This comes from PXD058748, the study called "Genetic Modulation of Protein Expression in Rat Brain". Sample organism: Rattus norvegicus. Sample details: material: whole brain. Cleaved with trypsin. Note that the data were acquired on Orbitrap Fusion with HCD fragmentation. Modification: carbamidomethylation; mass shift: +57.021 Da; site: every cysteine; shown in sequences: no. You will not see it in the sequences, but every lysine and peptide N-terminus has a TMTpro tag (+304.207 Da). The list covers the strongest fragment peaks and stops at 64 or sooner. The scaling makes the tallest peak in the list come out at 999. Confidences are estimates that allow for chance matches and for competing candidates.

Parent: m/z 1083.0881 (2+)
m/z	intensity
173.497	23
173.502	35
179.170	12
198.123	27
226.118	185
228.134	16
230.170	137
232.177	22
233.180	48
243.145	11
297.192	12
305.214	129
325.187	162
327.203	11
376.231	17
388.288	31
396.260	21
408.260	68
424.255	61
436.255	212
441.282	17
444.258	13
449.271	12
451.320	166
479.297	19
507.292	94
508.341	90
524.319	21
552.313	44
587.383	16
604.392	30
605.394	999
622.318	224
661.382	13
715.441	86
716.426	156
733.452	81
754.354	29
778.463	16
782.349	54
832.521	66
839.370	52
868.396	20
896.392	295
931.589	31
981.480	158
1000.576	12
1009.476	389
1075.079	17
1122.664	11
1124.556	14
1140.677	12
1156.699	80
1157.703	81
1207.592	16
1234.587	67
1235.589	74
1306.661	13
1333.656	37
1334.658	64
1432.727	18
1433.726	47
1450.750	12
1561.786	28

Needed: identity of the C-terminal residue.
It is lysine (K).

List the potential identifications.
#1 MADCGGLPQVVQPGK - secure, 99%

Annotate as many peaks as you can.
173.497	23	?
173.502	35	?
179.170	12	?
198.123	27	int PQ-CO
226.118	185	int PQ
228.134	16	int QV
230.170	137	?
232.177	22	?
233.180	48	?
243.145	11	?
297.192	12	?
305.214	129	intact tag
325.187	162	int PQV
327.203	11	int QVV
376.231	17	?
388.288	31	?
396.260	21	?
408.260	68	a1
424.255	61	int PQVV
436.255	212	b1
441.282	17	?
444.258	13	?
449.271	12	?
451.320	166	y1
479.297	19	a2
507.292	94	b2
508.341	90	y2
524.319	21	?
552.313	44	int PQVVQ
587.383	16	y3-H2O
604.392	30	?
605.394	999	y3
622.318	224	b3
661.382	13	?
715.441	86	y4-H2O
716.426	156	y4-NH3
733.452	81	y4
754.354	29	a4
778.463	16	?
782.349	54	b4
832.521	66	y5
839.370	52	b5
868.396	20	a6
896.392	295	b6
931.589	31	y6
981.480	158	a7
1000.576	12	?
1009.476	389	b7
1075.079	17	?
1122.664	11	?
1124.556	14	?
1140.677	12	?
1156.699	80	y8
1157.703	81	y8 iso1
1207.592	16	?
1234.587	67	b9
1235.589	74	b9 iso1
1306.661	13	?
1333.656	37	b10
1334.658	64	?
1432.727	18	b11
1433.726	47	?
1450.750	12	?
1561.786	28	?

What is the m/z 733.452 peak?
It is y4 at m/z 733.452: the last 4 residues (QPGK), charge 1+.

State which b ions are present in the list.
b1, b2, b3, b4, b5, b6, b7, b9, b10 and b11.

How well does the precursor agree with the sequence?
m/z calculated: 1083.0888. Resulting error: -0.6 ppm.